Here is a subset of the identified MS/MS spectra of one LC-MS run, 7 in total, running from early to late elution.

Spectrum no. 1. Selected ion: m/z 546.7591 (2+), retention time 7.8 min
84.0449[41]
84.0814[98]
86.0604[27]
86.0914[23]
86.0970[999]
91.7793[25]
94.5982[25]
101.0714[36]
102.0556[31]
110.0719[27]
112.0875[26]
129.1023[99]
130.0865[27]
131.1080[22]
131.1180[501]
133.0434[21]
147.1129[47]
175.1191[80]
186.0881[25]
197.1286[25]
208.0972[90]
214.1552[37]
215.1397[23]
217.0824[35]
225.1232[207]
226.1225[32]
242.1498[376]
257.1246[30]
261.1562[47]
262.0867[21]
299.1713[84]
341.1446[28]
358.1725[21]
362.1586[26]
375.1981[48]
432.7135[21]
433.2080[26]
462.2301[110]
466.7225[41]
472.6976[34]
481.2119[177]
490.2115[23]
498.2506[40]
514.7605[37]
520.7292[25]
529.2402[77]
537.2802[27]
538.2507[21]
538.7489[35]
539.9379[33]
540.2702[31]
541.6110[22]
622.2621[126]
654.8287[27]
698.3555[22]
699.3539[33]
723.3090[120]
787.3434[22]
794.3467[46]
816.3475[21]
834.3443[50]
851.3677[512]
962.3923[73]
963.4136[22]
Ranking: {"LQGATC[Carbamidomethyl]SNNK": "99%"}
Species: Mus musculus
Precursor neutral mass: 1091.504 Da
Assigned peaks:
84.0449[41] imm. Q-NH3
84.0814[98] imm. K-NH3
86.0604[27] unassigned
86.0914[23] unassigned
86.0970[999] imm. L/I
91.7793[25] unassigned
94.5982[25] unassigned
101.0714[36] imm. Q
102.0556[31] unassigned
110.0719[27] unassigned
112.0875[26] unassigned
129.1023[99] y1-H2O
130.0865[27] y1-NH3
131.1080[22] unassigned
131.1180[501] unassigned
133.0434[21] imm. C(cam)
147.1129[47] y1
175.1191[80] unassigned
186.0881[25] int. QG
197.1286[25] unassigned
208.0972[90] unassigned
214.1552[37] a2
215.1397[23] unassigned
217.0824[35] unassigned
225.1232[207] b2-NH3
226.1225[32] unassigned
242.1498[376] b2
257.1246[30] int. QGA
261.1562[47] y2
262.0867[21] int. TC[Carbamidomethyl]
299.1713[84] b3
341.1446[28] unassigned
358.1725[21] y3-NH3
362.1586[26] y6²⁺
375.1981[48] y3
432.7135[21] unassigned
433.2080[26] unassigned
462.2301[110] y4
466.7225[41] unassigned
472.6976[34] unassigned
481.2119[177] y9-H2O²⁺
490.2115[23] y9²⁺
498.2506[40] unassigned
514.7605[37] unassigned
520.7292[25] unassigned
529.2402[77] unassigned
537.2802[27] unassigned
538.2507[21] precursor-NH3²⁺
538.7489[35] unassigned
539.9379[33] unassigned
540.2702[31] unassigned
541.6110[22] unassigned
622.2621[126] y5
654.8287[27] unassigned
698.3555[22] unassigned
699.3539[33] unassigned
723.3090[120] y6
787.3434[22] unassigned
794.3467[46] y7
816.3475[21] unassigned
834.3443[50] y8-NH3
851.3677[512] y8
962.3923[73] y9-NH3
963.4136[22] unassigned

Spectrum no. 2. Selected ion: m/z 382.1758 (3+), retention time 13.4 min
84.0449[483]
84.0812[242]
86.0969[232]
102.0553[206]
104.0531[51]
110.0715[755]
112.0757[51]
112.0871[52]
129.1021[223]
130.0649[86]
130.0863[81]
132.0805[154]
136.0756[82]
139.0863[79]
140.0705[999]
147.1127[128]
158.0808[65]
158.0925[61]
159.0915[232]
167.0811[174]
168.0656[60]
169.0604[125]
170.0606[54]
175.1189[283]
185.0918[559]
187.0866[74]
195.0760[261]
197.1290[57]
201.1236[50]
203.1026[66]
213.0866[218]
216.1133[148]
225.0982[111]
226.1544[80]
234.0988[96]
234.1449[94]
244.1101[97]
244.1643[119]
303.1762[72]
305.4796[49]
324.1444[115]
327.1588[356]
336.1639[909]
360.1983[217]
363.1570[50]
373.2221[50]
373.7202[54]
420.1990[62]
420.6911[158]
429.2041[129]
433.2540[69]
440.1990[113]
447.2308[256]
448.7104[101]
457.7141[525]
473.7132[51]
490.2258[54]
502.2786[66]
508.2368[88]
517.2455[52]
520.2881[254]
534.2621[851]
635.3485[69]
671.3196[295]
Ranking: {"ETGWHSSGQR": "99%"}
Species: Mus musculus
Precursor neutral mass: 1143.506 Da
Assigned peaks:
84.0449[483] imm. E-H2O
84.0812[242] unassigned
86.0969[232] unassigned
102.0553[206] a1
104.0531[51] unassigned
110.0715[755] imm. H
112.0757[51] unassigned
112.0871[52] imm. R-NH3
129.1021[223] unassigned
130.0649[86] unassigned
130.0863[81] unassigned
132.0805[154] unassigned
136.0756[82] unassigned
139.0863[79] unassigned
140.0705[999] unassigned
147.1127[128] unassigned
158.0808[65] unassigned
158.0925[61] y1-NH3
159.0915[232] imm. W
167.0811[174] unassigned
168.0656[60] unassigned
169.0604[125] unassigned
170.0606[54] unassigned
175.1189[283] y1
185.0918[559] unassigned
187.0866[74] unassigned
195.0760[261] unassigned
197.1290[57] unassigned
201.1236[50] unassigned
203.1026[66] a2
213.0866[218] b2-H2O
216.1133[148] unassigned
225.0982[111] int. HS
226.1544[80] unassigned
234.0988[96] unassigned
234.1449[94] unassigned
244.1101[97] unassigned
244.1643[119] unassigned
303.1762[72] y2
305.4796[49] y8³⁺
324.1444[115] int. WH
327.1588[356] y6-H2O²⁺
336.1639[909] y6²⁺
360.1983[217] y3
363.1570[50] unassigned
373.2221[50] unassigned
373.7202[54] unassigned
420.1990[62] y7-H2O²⁺
420.6911[158] y7-NH3²⁺
429.2041[129] y7²⁺
433.2540[69] unassigned
440.1990[113] unassigned
447.2308[256] y4
448.7104[101] y8-H2O²⁺
457.7141[525] y8²⁺
473.7132[51] unassigned
490.2258[54] unassigned
502.2786[66] unassigned
508.2368[88] y9²⁺
517.2455[52] unassigned
520.2881[254] unassigned
534.2621[851] y5
635.3485[69] unassigned
671.3196[295] y6

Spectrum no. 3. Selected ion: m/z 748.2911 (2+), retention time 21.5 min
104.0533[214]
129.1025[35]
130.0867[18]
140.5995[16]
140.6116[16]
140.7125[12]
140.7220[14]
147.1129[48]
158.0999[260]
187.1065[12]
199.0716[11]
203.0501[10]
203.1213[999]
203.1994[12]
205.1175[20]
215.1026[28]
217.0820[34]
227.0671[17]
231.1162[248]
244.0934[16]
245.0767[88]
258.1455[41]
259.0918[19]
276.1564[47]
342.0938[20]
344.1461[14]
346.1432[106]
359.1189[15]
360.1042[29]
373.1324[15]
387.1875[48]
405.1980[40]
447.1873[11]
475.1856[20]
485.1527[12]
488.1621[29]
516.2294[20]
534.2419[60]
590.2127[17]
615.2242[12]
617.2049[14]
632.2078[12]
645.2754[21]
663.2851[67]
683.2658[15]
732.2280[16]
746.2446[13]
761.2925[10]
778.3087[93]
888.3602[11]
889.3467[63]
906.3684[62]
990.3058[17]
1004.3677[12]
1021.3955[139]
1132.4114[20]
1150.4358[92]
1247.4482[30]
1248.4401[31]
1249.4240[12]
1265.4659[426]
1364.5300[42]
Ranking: {"MVDEDQDEEEEK": "99%"}
Species: Mus musculus
Precursor neutral mass: 1494.568 Da
Assigned peaks:
104.0533[214] imm. M
129.1025[35] y1-H2O
130.0867[18] y1-NH3
140.5995[16] unassigned
140.6116[16] unassigned
140.7125[12] unassigned
140.7220[14] unassigned
147.1129[48] y1
158.0999[260] unassigned
187.1065[12] int. VD-CO
199.0716[11] unassigned
203.0501[10] unassigned
203.1213[999] a2
203.1994[12] unassigned
205.1175[20] unassigned
215.1026[28] int. VD
217.0820[34] int. DE-CO
227.0671[17] int. DE-H2O
231.1162[248] b2
244.0934[16] int. DQ
245.0767[88] int. DE
258.1455[41] y2-H2O
259.0918[19] int. EE
276.1564[47] y2
342.0938[20] int. DED-H2O
344.1461[14] int. VDE
346.1432[106] b3
359.1189[15] int. DQD
360.1042[29] int. DED
373.1324[15] int. EDQ
387.1875[48] y3-H2O
405.1980[40] y3
447.1873[11] a4
475.1856[20] b4
485.1527[12] unassigned
488.1621[29] int. DEDQ
516.2294[20] y4-H2O
534.2419[60] y4
590.2127[17] b5
615.2242[12] unassigned
617.2049[14] unassigned
632.2078[12] unassigned
645.2754[21] y5-H2O
663.2851[67] y5
683.2658[15] unassigned
732.2280[16] unassigned
746.2446[13] unassigned
761.2925[10] unassigned
778.3087[93] y6
888.3602[11] y7-H2O
889.3467[63] y7-NH3
906.3684[62] y7
990.3058[17] unassigned
1004.3677[12] y8-NH3
1021.3955[139] y8
1132.4114[20] unassigned
1150.4358[92] y9
1247.4482[30] y10-H2O
1248.4401[31] y10-NH3
1249.4240[12] unassigned
1265.4659[426] y10
1364.5300[42] y11

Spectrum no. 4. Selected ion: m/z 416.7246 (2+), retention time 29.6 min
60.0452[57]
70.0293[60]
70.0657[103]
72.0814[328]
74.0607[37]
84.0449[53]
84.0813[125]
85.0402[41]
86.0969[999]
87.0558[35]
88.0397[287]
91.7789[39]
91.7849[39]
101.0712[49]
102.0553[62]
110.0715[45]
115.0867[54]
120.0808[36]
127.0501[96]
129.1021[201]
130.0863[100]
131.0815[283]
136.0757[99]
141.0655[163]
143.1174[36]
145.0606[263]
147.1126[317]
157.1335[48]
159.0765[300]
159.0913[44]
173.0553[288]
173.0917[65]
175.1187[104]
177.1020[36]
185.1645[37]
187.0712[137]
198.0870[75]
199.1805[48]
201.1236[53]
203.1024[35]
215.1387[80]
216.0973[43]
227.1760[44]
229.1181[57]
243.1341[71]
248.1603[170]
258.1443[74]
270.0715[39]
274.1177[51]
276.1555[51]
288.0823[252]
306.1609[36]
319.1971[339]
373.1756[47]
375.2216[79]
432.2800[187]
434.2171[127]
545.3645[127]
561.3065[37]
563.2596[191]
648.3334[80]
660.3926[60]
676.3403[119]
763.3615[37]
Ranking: {"DGDLIATK": "99%"}
Species: Mus musculus
Precursor neutral mass: 831.435 Da
Assigned peaks:
60.0452[57] unassigned
70.0293[60] unassigned
70.0657[103] unassigned
72.0814[328] unassigned
74.0607[37] imm. T
84.0449[53] unassigned
84.0813[125] imm. K-NH3
85.0402[41] unassigned
86.0969[999] imm. L/I
87.0558[35] unassigned
88.0397[287] a1
91.7789[39] unassigned
91.7849[39] unassigned
101.0712[49] unassigned
102.0553[62] unassigned
110.0715[45] unassigned
115.0867[54] unassigned
120.0808[36] unassigned
127.0501[96] unassigned
129.1021[201] y1-H2O
130.0863[100] y1-NH3
131.0815[283] unassigned
136.0757[99] unassigned
141.0655[163] unassigned
143.1174[36] unassigned
145.0606[263] a2
147.1126[317] y1
157.1335[48] unassigned
159.0765[300] unassigned
159.0913[44] unassigned
173.0553[288] b2
173.0917[65] int. AT
175.1187[104] unassigned
177.1020[36] unassigned
185.1645[37] unassigned
187.0712[137] unassigned
198.0870[75] unassigned
199.1805[48] int. LI-CO
201.1236[53] int. DL-CO
203.1024[35] unassigned
215.1387[80] unassigned
216.0973[43] unassigned
227.1760[44] int. LI
229.1181[57] int. DL
243.1341[71] unassigned
248.1603[170] y2
258.1443[74] unassigned
270.0715[39] b3-H2O
274.1177[51] unassigned
276.1555[51] unassigned
288.0823[252] b3
306.1609[36] unassigned
319.1971[339] y3
373.1756[47] unassigned
375.2216[79] unassigned
432.2800[187] y4
434.2171[127] unassigned
545.3645[127] y5
561.3065[37] unassigned
563.2596[191] unassigned
648.3334[80] unassigned
660.3926[60] y6
676.3403[119] unassigned
763.3615[37] unassigned

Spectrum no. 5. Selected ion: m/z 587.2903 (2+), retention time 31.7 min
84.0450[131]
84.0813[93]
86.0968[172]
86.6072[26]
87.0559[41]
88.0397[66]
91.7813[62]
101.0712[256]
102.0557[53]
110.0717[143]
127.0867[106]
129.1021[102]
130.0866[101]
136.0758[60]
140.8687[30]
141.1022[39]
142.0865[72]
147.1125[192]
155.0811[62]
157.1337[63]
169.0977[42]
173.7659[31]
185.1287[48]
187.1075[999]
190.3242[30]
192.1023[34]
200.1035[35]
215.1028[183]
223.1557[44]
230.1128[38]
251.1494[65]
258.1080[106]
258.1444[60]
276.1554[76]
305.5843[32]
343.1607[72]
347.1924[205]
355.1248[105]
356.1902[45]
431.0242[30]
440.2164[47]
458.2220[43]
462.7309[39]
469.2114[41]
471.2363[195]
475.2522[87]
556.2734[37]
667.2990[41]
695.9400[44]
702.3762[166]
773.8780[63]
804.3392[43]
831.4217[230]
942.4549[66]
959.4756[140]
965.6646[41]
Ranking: {"DVQENLQAEK": "99%"}
Species: Mus musculus
Precursor neutral mass: 1172.566 Da
Assigned peaks:
84.0450[131] imm. E-H2O
84.0813[93] imm. K-NH3
86.0968[172] imm. L/I
86.6072[26] unassigned
87.0559[41] imm. N
88.0397[66] a1
91.7813[62] unassigned
101.0712[256] imm. Q
102.0557[53] imm. E
110.0717[143] unassigned
127.0867[106] unassigned
129.1021[102] y1-H2O
130.0866[101] y1-NH3
136.0758[60] unassigned
140.8687[30] unassigned
141.1022[39] unassigned
142.0865[72] unassigned
147.1125[192] y1
155.0811[62] unassigned
157.1337[63] unassigned
169.0977[42] unassigned
173.7659[31] unassigned
185.1287[48] unassigned
187.1075[999] a2
190.3242[30] unassigned
192.1023[34] unassigned
200.1035[35] int. QA
215.1028[183] b2
223.1557[44] unassigned
230.1128[38] int. QE-CO
251.1494[65] unassigned
258.1080[106] int. QE
258.1444[60] y2-H2O
276.1554[76] y2
305.5843[32] unassigned
343.1607[72] b3
347.1924[205] y3
355.1248[105] unassigned
356.1902[45] int. NLQ
431.0242[30] unassigned
440.2164[47] unassigned
458.2220[43] y4-NH3
462.7309[39] unassigned
469.2114[41] unassigned
471.2363[195] y8-H2O²⁺
475.2522[87] y4
556.2734[37] unassigned
667.2990[41] unassigned
695.9400[44] unassigned
702.3762[166] y6
773.8780[63] unassigned
804.3392[43] unassigned
831.4217[230] y7
942.4549[66] y8-NH3
959.4756[140] y8
965.6646[41] unassigned

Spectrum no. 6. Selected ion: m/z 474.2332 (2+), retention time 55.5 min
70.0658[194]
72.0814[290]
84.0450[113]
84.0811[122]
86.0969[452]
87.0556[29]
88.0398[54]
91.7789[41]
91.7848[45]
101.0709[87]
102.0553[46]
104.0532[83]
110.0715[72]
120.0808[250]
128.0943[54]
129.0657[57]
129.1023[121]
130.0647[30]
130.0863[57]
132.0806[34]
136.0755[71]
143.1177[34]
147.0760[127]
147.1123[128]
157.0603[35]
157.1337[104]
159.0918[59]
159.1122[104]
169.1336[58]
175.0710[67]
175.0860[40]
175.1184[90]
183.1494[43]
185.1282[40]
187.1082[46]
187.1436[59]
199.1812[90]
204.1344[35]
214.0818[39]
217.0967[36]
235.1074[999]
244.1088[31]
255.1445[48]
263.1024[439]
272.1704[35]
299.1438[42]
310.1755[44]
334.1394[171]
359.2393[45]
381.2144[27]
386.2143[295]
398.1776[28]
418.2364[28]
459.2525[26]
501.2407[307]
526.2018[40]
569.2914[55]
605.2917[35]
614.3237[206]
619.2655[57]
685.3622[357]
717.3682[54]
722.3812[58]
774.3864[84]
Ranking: {"DFALDGGPR": "99%"}
Species: Mus musculus
Precursor neutral mass: 946.452 Da
Assigned peaks:
70.0658[194] imm. P
72.0814[290] unassigned
84.0450[113] unassigned
84.0811[122] unassigned
86.0969[452] imm. L/I
87.0556[29] unassigned
88.0398[54] a1
91.7789[41] unassigned
91.7848[45] unassigned
101.0709[87] unassigned
102.0553[46] unassigned
104.0532[83] unassigned
110.0715[72] unassigned
120.0808[250] imm. F
128.0943[54] unassigned
129.0657[57] unassigned
129.1023[121] unassigned
130.0647[30] unassigned
130.0863[57] unassigned
132.0806[34] unassigned
136.0755[71] unassigned
143.1177[34] unassigned
147.0760[127] unassigned
147.1123[128] unassigned
157.0603[35] unassigned
157.1337[104] int. AL-CO
159.0918[59] unassigned
159.1122[104] unassigned
169.1336[58] unassigned
175.0710[67] unassigned
175.0860[40] unassigned
175.1184[90] y1
183.1494[43] unassigned
185.1282[40] int. AL
187.1082[46] unassigned
187.1436[59] unassigned
199.1812[90] unassigned
204.1344[35] unassigned
214.0818[39] unassigned
217.0967[36] unassigned
235.1074[999] a2
244.1088[31] unassigned
255.1445[48] y2-NH3
263.1024[439] b2
272.1704[35] y2
299.1438[42] unassigned
310.1755[44] unassigned
334.1394[171] b3
359.2393[45] unassigned
381.2144[27] unassigned
386.2143[295] y4
398.1776[28] unassigned
418.2364[28] unassigned
459.2525[26] unassigned
501.2407[307] y5
526.2018[40] unassigned
569.2914[55] unassigned
605.2917[35] unassigned
614.3237[206] y6
619.2655[57] b6
685.3622[357] y7
717.3682[54] unassigned
722.3812[58] unassigned
774.3864[84] unassigned

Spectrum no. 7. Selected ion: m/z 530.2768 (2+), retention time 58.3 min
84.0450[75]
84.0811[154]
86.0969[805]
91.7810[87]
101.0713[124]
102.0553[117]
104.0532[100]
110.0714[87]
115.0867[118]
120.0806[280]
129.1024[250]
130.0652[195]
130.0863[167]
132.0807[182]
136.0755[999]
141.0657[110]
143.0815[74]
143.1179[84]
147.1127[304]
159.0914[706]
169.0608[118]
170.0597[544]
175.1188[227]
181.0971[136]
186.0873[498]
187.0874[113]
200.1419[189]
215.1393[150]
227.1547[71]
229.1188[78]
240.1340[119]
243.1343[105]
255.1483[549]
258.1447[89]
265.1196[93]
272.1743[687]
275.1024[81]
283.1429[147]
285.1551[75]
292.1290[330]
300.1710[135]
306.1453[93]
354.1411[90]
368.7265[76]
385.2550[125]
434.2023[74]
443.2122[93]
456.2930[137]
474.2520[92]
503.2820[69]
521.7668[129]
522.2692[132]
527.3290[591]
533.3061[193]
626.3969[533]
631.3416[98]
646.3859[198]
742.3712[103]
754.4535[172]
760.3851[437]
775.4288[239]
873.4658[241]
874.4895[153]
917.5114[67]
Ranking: {"WLEQNLEK": "99%"}
Species: Mus musculus
Precursor neutral mass: 1058.539 Da
Assigned peaks:
84.0450[75] imm. E-H2O
84.0811[154] imm. K-NH3
86.0969[805] imm. L/I
91.7810[87] unassigned
101.0713[124] imm. Q
102.0553[117] imm. E
104.0532[100] unassigned
110.0714[87] unassigned
115.0867[118] unassigned
120.0806[280] unassigned
129.1024[250] y1-H2O
130.0652[195] unassigned
130.0863[167] y1-NH3
132.0807[182] unassigned
136.0755[999] unassigned
141.0657[110] unassigned
143.0815[74] unassigned
143.1179[84] unassigned
147.1127[304] y1
159.0914[706] imm. W
169.0608[118] unassigned
170.0597[544] unassigned
175.1188[227] unassigned
181.0971[136] unassigned
186.0873[498] unassigned
187.0874[113] unassigned
200.1419[189] unassigned
215.1393[150] unassigned
227.1547[71] unassigned
229.1188[78] unassigned
240.1340[119] unassigned
243.1343[105] unassigned
255.1483[549] unassigned
258.1447[89] y2-H2O
265.1196[93] unassigned
272.1743[687] a2
275.1024[81] unassigned
283.1429[147] unassigned
285.1551[75] unassigned
292.1290[330] unassigned
300.1710[135] b2
306.1453[93] unassigned
354.1411[90] unassigned
368.7265[76] unassigned
385.2550[125] unassigned
434.2023[74] unassigned
443.2122[93] unassigned
456.2930[137] unassigned
474.2520[92] unassigned
503.2820[69] y4
521.7668[129] precursor-NH3²⁺
522.2692[132] precursor-NH3²⁺ 13C
527.3290[591] unassigned
533.3061[193] unassigned
626.3969[533] unassigned
631.3416[98] y5
646.3859[198] unassigned
742.3712[103] y6-H2O
754.4535[172] unassigned
760.3851[437] y6
775.4288[239] unassigned
873.4658[241] y7
874.4895[153] unassigned
917.5114[67] unassigned
Further peaks fit a co-eluting peptide: AAYQVAALPR, charge 2, m/z 530.30; its peaks: b2 143.0815, y1 175.1188, b3 306.1453, y3 385.2550, b4 434.2023, y4 456.2930, y5 527.3290, y6 626.3969, y7 754.4535

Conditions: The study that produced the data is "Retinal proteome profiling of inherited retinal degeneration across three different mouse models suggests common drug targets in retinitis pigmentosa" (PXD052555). Material from Mus musculus was analysed. Retinal proteomes of inherited retinal degeneration mouse models were compared with age- and sex-matched wild-type mice to find shared disease pathways and possible drug targets in retinitis pigmentosa. This set holds the rd10 cohort reared in darkness to postnatal day 28, then moved to cyclic light and sampled at postnatal day 38, with 6 rd10 and 6 wild-type retinas analysed by data-dependent acquisition. Sample details: material: retina; genotype: wild type; health: healthy; time: postnatal day 38; setting: dark rearing to postnatal day 28, then cyclic light rearing for 9 days; sex: male. The sample was digested using trypsin. The fragmentation method was HCD, and the measurements were made on Q Exactive.